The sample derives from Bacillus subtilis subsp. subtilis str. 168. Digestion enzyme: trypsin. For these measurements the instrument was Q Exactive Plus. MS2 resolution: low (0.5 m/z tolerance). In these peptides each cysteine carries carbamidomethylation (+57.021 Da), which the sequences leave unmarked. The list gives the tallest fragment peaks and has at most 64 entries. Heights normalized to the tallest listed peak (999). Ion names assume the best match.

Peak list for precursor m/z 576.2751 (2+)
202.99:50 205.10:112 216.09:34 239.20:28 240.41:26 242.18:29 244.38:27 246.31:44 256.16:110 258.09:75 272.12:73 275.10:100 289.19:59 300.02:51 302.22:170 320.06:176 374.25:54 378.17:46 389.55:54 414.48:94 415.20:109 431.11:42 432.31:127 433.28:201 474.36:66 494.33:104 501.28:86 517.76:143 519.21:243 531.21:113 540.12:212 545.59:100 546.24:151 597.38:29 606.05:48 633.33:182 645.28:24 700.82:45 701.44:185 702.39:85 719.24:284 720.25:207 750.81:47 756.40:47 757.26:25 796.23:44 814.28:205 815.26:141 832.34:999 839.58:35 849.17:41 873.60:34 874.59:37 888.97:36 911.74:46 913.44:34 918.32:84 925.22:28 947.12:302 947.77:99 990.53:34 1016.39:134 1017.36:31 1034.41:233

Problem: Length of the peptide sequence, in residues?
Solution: Its length is 11 residues.

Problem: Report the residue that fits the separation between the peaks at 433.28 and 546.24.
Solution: Difference 112.96, in line with leucine or isoleucine (L/I) (residue mass 113.08).

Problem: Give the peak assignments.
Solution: y2 at 205.10, b2 at 216.09, a3 at 275.10, y3 at 320.06, y4-H2O or b4-NH3 at 415.20, y4 at 433.28, b5 at 519.21, y5 at 546.24, b6 at 606.05, y6 at 633.33, b7 at 719.24, b8-H2O at 814.28, b8 at 832.34, b10-H2O at 1016.39, b10 at 1034.41

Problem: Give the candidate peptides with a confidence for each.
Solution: NTSESSLLDSV [99%]

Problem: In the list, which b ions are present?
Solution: b2, b5, b6, b7, b8 and b10.

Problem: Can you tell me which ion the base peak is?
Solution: It is b8 at m/z 832.34: the first 8 residues (NTSESSLL), charge 1+.

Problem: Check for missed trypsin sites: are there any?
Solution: Missed cleavages: none.

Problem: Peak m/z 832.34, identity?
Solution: The annotation at m/z 832.34 is b8, which stands for the first 8 residues (NTSESSLL), charge 1+.